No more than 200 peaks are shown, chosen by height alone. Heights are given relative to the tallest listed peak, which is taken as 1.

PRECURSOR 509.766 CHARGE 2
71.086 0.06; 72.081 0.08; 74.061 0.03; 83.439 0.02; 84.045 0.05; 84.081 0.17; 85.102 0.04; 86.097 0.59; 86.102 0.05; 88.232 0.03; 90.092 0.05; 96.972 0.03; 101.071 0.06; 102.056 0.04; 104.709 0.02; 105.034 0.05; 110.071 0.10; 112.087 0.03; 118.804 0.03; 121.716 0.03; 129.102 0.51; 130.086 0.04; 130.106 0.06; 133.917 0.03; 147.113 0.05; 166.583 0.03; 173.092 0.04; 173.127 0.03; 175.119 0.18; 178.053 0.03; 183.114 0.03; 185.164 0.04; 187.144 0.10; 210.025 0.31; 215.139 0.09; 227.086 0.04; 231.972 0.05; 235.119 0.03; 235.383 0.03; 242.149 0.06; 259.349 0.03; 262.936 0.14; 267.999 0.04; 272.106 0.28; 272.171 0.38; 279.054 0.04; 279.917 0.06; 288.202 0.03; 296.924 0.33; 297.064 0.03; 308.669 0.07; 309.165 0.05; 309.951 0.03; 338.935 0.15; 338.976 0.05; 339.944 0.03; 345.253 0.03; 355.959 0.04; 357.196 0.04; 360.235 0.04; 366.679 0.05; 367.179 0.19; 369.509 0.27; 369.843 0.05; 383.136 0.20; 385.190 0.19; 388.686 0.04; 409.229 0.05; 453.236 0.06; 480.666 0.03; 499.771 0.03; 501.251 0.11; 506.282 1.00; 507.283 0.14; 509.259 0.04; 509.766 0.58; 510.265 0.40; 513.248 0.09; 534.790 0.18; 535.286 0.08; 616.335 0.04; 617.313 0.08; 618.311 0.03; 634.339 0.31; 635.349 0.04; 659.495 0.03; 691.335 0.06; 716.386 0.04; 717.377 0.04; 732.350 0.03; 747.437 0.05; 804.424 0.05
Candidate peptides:
  C(+39.99)KIQPHPR | fair, 75%
Observed mass: 1017.517 Da
Annotated peaks: 506.282 [y4], 86.097 [imm(L/I)], 509.766 [precursor++], 510.265 [precursor++ 13C], 272.171 [y2], 634.339 [y5], 272.106 [b2], 367.179 [b3-H2O], 385.190 [b3], 175.119 [y1], 84.081 [imm(K-NH3)], 507.283 [y4 13C], 501.251 [precursor-NH3++], 110.071 [imm(H)], 513.248 [b4], 617.313 [y5-NH3], 101.071 [imm(Q)], 242.149 [internal IQ], 409.229 [y3], 84.045 [imm(Q-NH3)], 357.196 [a3], 618.311 [y5-NH3 13C], 235.119 [internal PH], 112.087 [imm(R-NH3)]

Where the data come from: Organisms in this study: Homo sapiens and Mus musculus. The peptides result from digestion with trypsin. Instrument: Q Exactive.